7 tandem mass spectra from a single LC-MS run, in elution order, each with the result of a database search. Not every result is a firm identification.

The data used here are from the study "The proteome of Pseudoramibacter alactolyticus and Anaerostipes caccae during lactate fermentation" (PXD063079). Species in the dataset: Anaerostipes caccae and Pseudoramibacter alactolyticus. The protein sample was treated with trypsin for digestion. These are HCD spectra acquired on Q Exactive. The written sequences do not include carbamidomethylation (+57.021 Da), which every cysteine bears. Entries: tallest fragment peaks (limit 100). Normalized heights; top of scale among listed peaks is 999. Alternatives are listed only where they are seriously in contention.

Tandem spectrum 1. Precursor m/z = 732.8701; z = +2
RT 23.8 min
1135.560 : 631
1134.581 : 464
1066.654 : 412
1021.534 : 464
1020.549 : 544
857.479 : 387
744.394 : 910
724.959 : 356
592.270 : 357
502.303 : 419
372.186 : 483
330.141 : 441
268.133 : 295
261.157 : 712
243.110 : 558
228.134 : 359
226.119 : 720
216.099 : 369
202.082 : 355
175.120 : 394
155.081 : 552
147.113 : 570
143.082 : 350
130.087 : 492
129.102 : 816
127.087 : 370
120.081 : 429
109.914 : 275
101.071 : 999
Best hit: NSQNYLNQLQNK with an M+1 precursor
ID confidence: 0.99
Share of listed intensity explained: 52%; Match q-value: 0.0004; From protein: Tetratricopeptide repeat protein (ANACAC_00119, B0M9F6)
Interpreted peaks: 101.071 Imm-Q; 129.102 y1-H2O; 130.087 y1-NH3; 147.113 y1; 202.082 b2; 261.157 y2; 330.141 b3; 372.186 y3-NH3; 502.303 y4; 744.394 y6; 857.479 y7; 1020.549 y8; 1134.581 y9

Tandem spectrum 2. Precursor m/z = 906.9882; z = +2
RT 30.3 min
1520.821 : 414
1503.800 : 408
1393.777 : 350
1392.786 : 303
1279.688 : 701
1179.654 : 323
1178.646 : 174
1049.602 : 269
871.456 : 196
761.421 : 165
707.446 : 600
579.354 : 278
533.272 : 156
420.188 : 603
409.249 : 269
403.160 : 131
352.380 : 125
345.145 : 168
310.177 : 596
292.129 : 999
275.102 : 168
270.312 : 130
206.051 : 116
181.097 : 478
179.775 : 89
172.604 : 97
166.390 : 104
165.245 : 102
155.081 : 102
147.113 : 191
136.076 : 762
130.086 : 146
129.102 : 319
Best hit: YQQLTENIDKGIVYK with an M+1 precursor
ID confidence: 0.99
Share of listed intensity explained: 81%; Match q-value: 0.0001; From protein: Rubrerythrin (ANACAC_02855, B0MH93)
Interpreted peaks: 129.102 y1-H2O; 130.086 y1-NH3; 136.076 Imm-Y; 147.113 y1; 275.102 b2-NH3; 292.129 b2; 310.177 y2; 403.160 b3-NH3; 409.249 y3; 420.188 b3; 533.272 b4; 579.354 y5; 707.446 y6; 1049.602 y9; 1178.646 y10; 1179.654 y10 isotope; 1279.688 y11; 1392.786 y12; 1393.777 y12 isotope; 1503.800 y13-NH3; 1520.821 y13

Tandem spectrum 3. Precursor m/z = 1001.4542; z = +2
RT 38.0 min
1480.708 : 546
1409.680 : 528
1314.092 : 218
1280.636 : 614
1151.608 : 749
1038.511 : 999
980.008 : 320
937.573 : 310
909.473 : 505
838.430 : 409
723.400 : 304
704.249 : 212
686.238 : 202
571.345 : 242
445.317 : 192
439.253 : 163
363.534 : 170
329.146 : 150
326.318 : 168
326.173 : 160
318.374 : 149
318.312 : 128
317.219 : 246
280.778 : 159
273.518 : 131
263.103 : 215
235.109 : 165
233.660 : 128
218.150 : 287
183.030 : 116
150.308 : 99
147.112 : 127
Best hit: FDGN[Deamidated]SAEEIEADYDKVAK
ID confidence: 0.75
Close rivals: FDGNSAEEIEADYDKVAK with an M+1 precursor, probability 0.15
From protein: Glycolate oxidase, subunit GlcD (ANACAC_01353, B0MCR1)
Interpreted peaks (best match): 147.112 y1; 218.150 y2; 235.109 a2; 263.103 b2; 317.219 y3; 445.317 y4; 704.249 b7-H2O; 723.400 y6; 838.430 y7; 909.473 y8; 1038.511 y9; 1280.636 y11; 1409.680 y12; 1480.708 y13

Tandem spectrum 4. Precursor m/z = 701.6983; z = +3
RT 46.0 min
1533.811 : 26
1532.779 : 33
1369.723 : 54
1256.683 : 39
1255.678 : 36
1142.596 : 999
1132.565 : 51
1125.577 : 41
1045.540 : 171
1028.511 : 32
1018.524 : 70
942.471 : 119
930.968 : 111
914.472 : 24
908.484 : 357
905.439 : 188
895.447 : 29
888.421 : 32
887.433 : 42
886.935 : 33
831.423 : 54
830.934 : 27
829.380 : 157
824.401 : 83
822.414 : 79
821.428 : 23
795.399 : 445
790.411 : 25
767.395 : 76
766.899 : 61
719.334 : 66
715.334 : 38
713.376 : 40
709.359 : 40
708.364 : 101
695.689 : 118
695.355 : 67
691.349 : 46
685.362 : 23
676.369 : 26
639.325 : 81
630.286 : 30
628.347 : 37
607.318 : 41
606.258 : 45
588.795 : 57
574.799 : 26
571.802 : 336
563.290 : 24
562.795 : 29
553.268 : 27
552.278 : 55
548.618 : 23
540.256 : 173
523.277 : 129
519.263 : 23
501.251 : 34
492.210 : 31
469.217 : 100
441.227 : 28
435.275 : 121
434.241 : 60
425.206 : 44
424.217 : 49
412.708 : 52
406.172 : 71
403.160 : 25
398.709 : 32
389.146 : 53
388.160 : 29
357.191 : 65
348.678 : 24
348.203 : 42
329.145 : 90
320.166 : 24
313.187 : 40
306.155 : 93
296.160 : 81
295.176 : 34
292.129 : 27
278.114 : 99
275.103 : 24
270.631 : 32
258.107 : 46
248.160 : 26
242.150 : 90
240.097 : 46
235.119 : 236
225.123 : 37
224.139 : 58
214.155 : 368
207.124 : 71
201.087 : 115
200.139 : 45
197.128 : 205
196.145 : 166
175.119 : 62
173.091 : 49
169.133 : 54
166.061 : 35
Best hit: QIAEQYNIPHISTGDIFR with an M+1 precursor
ID confidence: 0.99
Share of listed intensity explained: 72%; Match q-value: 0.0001; From protein: Adenylate kinase (adk, B0MGV8)
Interpreted peaks: 173.091 internal AE-CO; 175.119 y1; 201.087 internal AE; 207.124 internal PH-CO; 214.155 a2; 224.139 b2-H2O; 225.123 b2-NH3; 235.119 internal PH; 240.097 internal EQ-H2O; 242.150 b2; 258.107 internal EQ; 278.114 internal YN; 292.129 internal QY; 295.176 b3-H2O; 296.160 b3-NH3; 313.187 b3; 329.145 internal AEQ; 348.203 internal IPH; 406.172 internal QYN; 424.217 b4-H2O; 425.206 b4-NH3; 435.275 y3; 492.210 internal AEQY; 523.277 y9++; 552.278 b5-H2O; 553.268 b5-NH3; 562.795 y10-H2O++; 563.290 y10-NH3++; 571.802 y10++; 588.795 b10-H2O++; 607.318 y5; 628.347 y11++; 676.369 y12-H2O++; 685.362 y12++; 691.349 y6-NH3; 695.355 prec-H2O+++; 695.689 prec-NH3+++; 708.364 y6; 715.334 b6-H2O; 766.899 y13++; 767.395 y13++ isotope; 795.399 y7; 822.414 y14-NH3++; 829.380 b7-H2O; 830.934 y14++; 886.935 y15-NH3++; 887.433 y15-NH3++ isotope; 895.447 y15++; 908.484 y8; 930.968 y16++; 942.471 b8-H2O; 1028.511 y9-NH3; 1045.540 y9; 1125.577 y10-NH3; 1142.596 y10; 1255.678 y11; 1256.683 y11 isotope; 1369.723 y12; 1532.779 y13

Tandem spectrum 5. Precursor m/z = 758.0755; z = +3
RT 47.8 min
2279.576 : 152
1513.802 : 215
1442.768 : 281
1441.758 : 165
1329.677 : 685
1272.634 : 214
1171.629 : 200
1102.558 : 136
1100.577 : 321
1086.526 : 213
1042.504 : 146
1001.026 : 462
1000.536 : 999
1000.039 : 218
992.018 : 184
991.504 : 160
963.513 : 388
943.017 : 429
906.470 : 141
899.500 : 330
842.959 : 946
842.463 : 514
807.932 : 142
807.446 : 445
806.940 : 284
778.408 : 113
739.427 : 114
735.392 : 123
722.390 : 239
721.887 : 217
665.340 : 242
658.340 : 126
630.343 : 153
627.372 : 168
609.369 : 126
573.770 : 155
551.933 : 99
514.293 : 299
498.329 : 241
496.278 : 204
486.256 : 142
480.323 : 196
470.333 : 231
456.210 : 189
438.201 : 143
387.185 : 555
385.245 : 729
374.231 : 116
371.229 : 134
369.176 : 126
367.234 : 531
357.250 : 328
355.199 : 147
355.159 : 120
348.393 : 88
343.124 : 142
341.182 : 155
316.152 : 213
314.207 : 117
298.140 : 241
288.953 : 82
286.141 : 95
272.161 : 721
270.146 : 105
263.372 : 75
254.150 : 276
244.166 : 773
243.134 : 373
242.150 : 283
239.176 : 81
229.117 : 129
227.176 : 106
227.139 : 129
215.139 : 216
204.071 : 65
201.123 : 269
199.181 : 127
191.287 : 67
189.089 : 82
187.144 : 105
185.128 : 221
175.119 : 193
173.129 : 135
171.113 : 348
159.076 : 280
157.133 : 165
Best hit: TGIDSLAVAIGTAHGLYKEEPK with an M+2 precursor
ID confidence: 0.99
Share of listed intensity explained: 51%; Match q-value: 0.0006; From protein: tagatose-bisphosphate aldolase (gatY, B0MEG7)
Interpreted peaks: 159.076 b2; 227.139 y2-NH3; 242.150 internal AVA; 244.166 y2; 254.150 b3-H2O; 272.161 b3; 286.141 internal GID; 298.140 internal IDS-H2O; 316.152 internal IDS; 355.199 y3-H2O; 369.176 b4-H2O; 371.229 internal SLAV; 387.185 b4; 456.210 b5-H2O; 630.343 y5; 658.340 b7; 665.340 y12++; 721.887 y13++; 722.390 y13++ isotope; 806.940 y15++; 807.446 y15++ isotope; 842.463 y16++; 842.959 y16++ isotope; 963.513 y8; 991.504 y19-NH3++; 1000.039 y19++; 1000.536 y19++ isotope; 1100.577 y9; 1171.629 y10; 1329.677 y12; 1442.768 y13; 1513.802 y14

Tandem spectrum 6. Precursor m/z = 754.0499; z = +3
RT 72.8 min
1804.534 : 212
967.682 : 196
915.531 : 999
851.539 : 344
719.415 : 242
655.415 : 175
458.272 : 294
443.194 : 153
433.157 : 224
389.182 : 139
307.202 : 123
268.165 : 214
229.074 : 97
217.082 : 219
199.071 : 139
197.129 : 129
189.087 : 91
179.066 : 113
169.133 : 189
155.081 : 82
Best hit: DTDTPLGVMDGLEPVLM[Oxidation]GLAAK with an M+1 precursor
ID confidence: 0.60
Interpreted peaks: 169.133 internal PV-CO; 189.087 a2; 197.129 internal PV; 199.071 b2-H2O; 217.082 b2; 268.165 internal PLG; 433.157 b4; 458.272 y9++; 655.415 y7-CH4SO; 719.415 y7; 851.539 y9-CH4SO; 915.531 y9

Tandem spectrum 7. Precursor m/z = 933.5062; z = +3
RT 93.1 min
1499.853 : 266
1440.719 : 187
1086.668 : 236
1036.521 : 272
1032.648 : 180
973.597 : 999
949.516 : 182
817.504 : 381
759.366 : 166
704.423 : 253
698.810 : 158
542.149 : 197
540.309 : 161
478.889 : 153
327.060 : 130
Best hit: TSSGYSLLNLMIGSEGTLGVITELTLK with an M+1 precursor
ID confidence: 0.60
Interpreted peaks: 704.423 y6; 817.504 y7; 973.597 y9; 1036.521 b10; 1086.668 y10; 1499.853 y15-H2O